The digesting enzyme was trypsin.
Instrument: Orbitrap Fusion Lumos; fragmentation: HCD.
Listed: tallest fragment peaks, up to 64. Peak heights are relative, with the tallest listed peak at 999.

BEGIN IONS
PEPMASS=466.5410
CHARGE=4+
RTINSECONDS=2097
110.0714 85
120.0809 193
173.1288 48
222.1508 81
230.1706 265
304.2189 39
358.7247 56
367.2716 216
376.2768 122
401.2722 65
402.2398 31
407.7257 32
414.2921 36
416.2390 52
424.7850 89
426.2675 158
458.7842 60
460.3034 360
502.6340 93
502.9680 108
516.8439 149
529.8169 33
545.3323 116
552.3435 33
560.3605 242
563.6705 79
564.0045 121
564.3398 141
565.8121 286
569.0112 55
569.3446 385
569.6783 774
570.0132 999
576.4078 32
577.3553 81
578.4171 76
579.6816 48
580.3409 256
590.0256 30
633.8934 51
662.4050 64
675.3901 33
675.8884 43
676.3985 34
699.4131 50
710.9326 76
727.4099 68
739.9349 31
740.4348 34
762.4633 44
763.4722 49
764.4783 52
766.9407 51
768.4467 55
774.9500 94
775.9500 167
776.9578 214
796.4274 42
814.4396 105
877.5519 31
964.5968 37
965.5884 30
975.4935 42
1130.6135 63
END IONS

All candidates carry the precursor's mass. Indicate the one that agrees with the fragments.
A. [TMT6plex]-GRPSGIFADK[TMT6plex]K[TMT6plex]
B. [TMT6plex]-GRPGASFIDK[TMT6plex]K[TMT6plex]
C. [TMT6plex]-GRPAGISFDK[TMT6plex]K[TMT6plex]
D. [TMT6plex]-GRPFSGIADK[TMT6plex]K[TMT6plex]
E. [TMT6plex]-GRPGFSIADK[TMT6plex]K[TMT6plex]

Answer: E
Ion matches (b and y): 9 for A, 9 for B, 8 for C, 11 for D and 13 for E.

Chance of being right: 0.99
Matched peaks:
120.0809 imm F
222.1508 b2++
230.1706 tag ion
367.2716 y2++
376.2768 y1+
407.7257 b6-NH3++
416.2390 b6++
424.7850 y3++
426.2675 b2-NH3+
460.3034 y4++
516.8439 y5++
560.3605 y6++
565.8121 b9++
580.3409 b4-NH3+
633.8934 y7++
662.4050 y8++
710.9326 y9++
727.4099 b5-NH3+
814.4396 b6-NH3+
1130.6135 b9+